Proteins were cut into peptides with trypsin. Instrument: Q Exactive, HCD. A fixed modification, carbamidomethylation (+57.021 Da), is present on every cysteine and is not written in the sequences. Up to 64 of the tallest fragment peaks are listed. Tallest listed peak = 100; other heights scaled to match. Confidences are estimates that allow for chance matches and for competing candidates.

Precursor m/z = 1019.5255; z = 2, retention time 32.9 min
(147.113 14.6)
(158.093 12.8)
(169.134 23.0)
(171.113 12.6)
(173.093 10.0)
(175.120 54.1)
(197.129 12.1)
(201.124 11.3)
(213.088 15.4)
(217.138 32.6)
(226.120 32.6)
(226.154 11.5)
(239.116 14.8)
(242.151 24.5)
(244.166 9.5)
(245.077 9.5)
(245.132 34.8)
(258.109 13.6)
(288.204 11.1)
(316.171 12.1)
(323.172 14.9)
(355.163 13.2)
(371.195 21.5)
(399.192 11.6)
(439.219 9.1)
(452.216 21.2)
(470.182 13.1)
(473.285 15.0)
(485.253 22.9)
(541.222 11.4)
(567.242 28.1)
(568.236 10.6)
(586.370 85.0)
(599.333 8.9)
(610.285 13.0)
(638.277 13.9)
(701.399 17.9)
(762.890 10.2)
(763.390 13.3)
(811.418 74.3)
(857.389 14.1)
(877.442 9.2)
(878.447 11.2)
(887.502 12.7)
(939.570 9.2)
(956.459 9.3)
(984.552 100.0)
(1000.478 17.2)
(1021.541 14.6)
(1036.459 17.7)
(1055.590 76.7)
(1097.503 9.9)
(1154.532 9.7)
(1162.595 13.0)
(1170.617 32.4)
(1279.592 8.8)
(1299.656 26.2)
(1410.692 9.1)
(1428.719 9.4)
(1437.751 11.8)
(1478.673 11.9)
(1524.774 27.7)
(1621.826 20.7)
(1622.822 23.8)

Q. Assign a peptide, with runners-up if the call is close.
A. IMATPPQEDAPSVDIANIR
P(correct): 99%

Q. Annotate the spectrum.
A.
175.12  y1
288.20  y2
473.29  y4
586.37  y5
701.40  y6
887.50  y8
984.55  y9
1055.59  y10
1170.62  y11
1299.66  y12
1524.77  y14
762.89  y14²⁺
1621.83  y15
811.42  y15²⁺
245.13  b2
316.17  b3
158.09  y1-NH3
1410.69  y13-NH3
217.14  a2
173.09  int(AT)
226.12  int(PQ)
245.08  int(ED)
258.11  int(QE)
323.17  int(PPQ)
355.16  int(PQE)
399.19  int(PSVD)
452.22  int(PPQE)
567.24  int(PPQED)
638.28  int(PPQEDA)
763.39  y14²⁺ iso1
1622.82  y15 iso1

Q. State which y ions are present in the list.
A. y1, y2, y4, y5, y6, y8, y9, y10, y11, y12, y14 and y15.